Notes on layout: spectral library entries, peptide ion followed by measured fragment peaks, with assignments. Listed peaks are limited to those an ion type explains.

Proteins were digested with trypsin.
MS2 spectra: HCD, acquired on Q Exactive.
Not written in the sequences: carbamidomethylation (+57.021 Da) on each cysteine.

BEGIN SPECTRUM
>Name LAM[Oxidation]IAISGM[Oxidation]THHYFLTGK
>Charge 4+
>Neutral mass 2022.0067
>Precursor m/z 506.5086
idx	m/e	rel_int	Annotation
1	147.11	0.587	y1
2	153.09	0.095	y3(2+)
3	157.13	0.508	a2
4	185.13	0.329	b2
5	186.12	0.198	y2-18
6	201.12	0.366	y4-17(2+)
7	204.13	0.479	y2
8	305.18	0.619	y3
9	332.16	1.000	b3
10	403.20	0.314	internal-AM[Oxidation]IA
11	418.26	0.242	y4
12	445.25	0.421	b4
13	452.28	0.211	b5-64
14	516.28	0.470	b5
15	565.33	0.220	y5
16	665.83	0.546	y12-64(2+)
17	697.82	0.669	y12(2+)
18	754.36	0.279	y13(2+)
19	865.44	0.357	y7
20	1002.51	0.318	y8
END SPECTRUM
How sure: firm, 99%

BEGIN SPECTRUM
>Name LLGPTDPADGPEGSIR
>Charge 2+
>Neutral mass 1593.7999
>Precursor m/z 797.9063
idx	m/e	rel_int	Annotation
1	127.09	0.045	internal-GP-28
2	155.08	0.092	internal-GP
3	175.12	0.113	y1
4	199.18	0.137	a2
5	227.10	0.056	internal-PE
6	227.17	0.072	b2
7	256.13	0.100	internal-GPT
8	284.12	0.092	internal-DPA
9	314.14	0.075	internal-PTD
10	371.15	0.267	internal-GPTD
11	432.25	0.065	y4
12	499.75	0.138	y10(2+)
13	557.26	0.088	y11(2+)
14	658.34	0.073	y6
15	684.82	0.147	y14(2+)
16	685.32	0.221	y14(2+) M+1
17	715.37	0.453	y7
18	789.38	0.076	prec-17(2+)
19	998.49	1.000	y10
20	1113.51	0.196	y11
21	1214.56	0.096	y12
22	1368.64	0.137	y14
END SPECTRUM
How sure: firm, 99%

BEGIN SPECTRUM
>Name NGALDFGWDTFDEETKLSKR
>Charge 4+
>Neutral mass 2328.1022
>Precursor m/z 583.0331
idx	m/e	rel_int	Annotation
1	172.07	0.216	b2
2	175.12	0.244	y1
3	185.13	0.080	internal-AL
4	189.09	0.092	internal-DT-28
5	201.12	0.065	internal-LS
6	217.08	0.080	internal-DT
7	235.11	0.127	internal-DF-28
8	243.11	0.470	b3
9	263.10	0.178	internal-DF
10	303.21	0.084	y2
11	364.15	0.122	internal-DTF
12	390.25	0.219	y3
13	392.14	0.089	internal-FDE
14	453.21	0.109	b5-18
15	486.78	0.094	y8-18(2+)
16	495.78	0.188	y8(2+)
17	503.33	0.304	y4
18	506.20	0.097	internal-DFGW
19	553.29	0.635	y9(2+)
20	626.83	0.695	y10(2+)
21	631.42	0.182	y5
22	657.31	0.112	b7-18
23	675.31	0.112	b7
24	677.35	0.725	y11(2+)
25	725.86	0.395	y12-18(2+)
26	732.47	0.358	y6
27	734.87	1.000	y12(2+)
28	827.90	0.194	y13(2+)
29	847.42	0.101	y14-18(2+)
30	856.41	0.258	y14(2+)
31	861.52	0.213	y7
32	990.56	0.240	y8
33	1105.59	0.494	y9
END SPECTRUM
How sure: firm, 99%

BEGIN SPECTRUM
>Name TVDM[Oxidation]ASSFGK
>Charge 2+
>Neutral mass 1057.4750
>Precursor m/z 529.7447
idx	m/e	rel_int	Annotation
1	74.06	0.211	a1
2	84.08	0.366	immonium K-17
3	88.04	0.043	immonium D
4	101.11	0.059	immonium K
5	120.08	0.061	immonium F
6	129.10	0.402	y1-18
7	130.09	0.139	y1-17
8	147.11	0.182	y1
9	173.13	1.000	a2
10	201.12	0.236	b2
11	204.13	0.126	y2
12	438.23	0.056	y4
13	525.26	0.077	y5
14	596.30	0.173	y6
15	743.33	0.063	y7
16	794.37	0.245	y8-64
END SPECTRUM
How sure: firm, 99%